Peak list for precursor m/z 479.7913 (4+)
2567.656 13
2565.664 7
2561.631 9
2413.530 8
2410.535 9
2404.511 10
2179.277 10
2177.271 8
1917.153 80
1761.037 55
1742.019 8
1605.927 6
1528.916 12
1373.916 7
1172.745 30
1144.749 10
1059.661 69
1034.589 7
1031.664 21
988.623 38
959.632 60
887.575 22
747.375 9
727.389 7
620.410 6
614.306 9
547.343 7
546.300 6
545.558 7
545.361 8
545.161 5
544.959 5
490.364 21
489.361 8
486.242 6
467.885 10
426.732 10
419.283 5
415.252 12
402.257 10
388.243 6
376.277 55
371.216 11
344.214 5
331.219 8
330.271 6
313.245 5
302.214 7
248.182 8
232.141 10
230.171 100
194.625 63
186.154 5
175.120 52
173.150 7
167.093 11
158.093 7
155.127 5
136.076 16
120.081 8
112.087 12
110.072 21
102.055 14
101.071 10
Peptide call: [TMT6plex]-TAQK[TMT6plex]TALLQDGRR, 0.99
PTMs: a TMT 6/10/11-plex tag on the N-terminus and a TMT 6/10/11-plex tag on K4; Calculated mass: 1915.1369 Da; Share of listed intensity explained: 45%; Bond coverage: 8 of 12; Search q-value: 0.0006; Source protein: Protein DPCD (DPCD, Q9BVM2); Location: 12-24; Measured neutral mass: 1915.136 Da
Peaks accounted for:
2567.656 13 [?]
2565.664 7 [?]
2561.631 9 [?]
2413.530 8 [?]
2410.535 9 [?]
2404.511 10 [?]
2179.277 10 [?]
2177.271 8 [?]
1917.153 80 [?]
1761.037 55 [?]
1742.019 8 [?]
1605.927 6 [?]
1528.916 12 [b10]
1373.916 7 [?]
1172.745 30 [b7]
1144.749 10 [a7]
1059.661 69 [b6]
1034.589 7 [?]
1031.664 21 [a6]
988.623 38 [b5]
959.632 60 [?]
887.575 22 [b4]
747.375 9 [?]
727.389 7 [y6-NH3]
620.410 6 [?]
614.306 9 [y5-NH3]
547.343 7 [?]
546.300 6 [?]
545.558 7 [?]
545.361 8 [?]
545.161 5 [?]
544.959 5 [?]
490.364 21 [?]
489.361 8 [?]
486.242 6 [y4-NH3]
467.885 10 [?]
426.732 10 [?]
419.283 5 [?]
415.252 12 [?]
402.257 10 [b2]
388.243 6 [y3]
376.277 55 [?]
371.216 11 [y3-NH3]
344.214 5 [?]
331.219 8 [b1]
330.271 6 [?]
313.245 5 [?]
302.214 7 [?]
248.182 8 [?]
232.141 10 [?]
230.171 100 [intact tag]
194.625 63 [y3^2]
186.154 5 [?]
175.120 52 [y1]
173.150 7 [?]
167.093 11 [?]
158.093 7 [y1-NH3]
155.127 5 [?]
136.076 16 [?]
120.081 8 [?]
112.087 12 [Imm-R-NH3]
110.072 21 [?]
102.055 14 [?]
101.071 10 [Imm-Q]

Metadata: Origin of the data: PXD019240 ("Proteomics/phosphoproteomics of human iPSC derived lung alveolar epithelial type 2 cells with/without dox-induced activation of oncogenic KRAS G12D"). Source organism: Homo sapiens. Sample details: strain: iPSC line with NKX2-1 GFP and SFTPC tdTomato reporters; material: iPSC-derived alveolar epithelial type 2 cells; genotype: doxycycline-inducible KRAS G12D in AAVS1; extract: whole proteome; tmt mix: doxycycline vs vehicle. Protease used: trypsin. Spectrometer: Q Exactive HF-X. Multiply charged fragments may be listed at their singly charged m/z, since the data were charge-deconvoluted.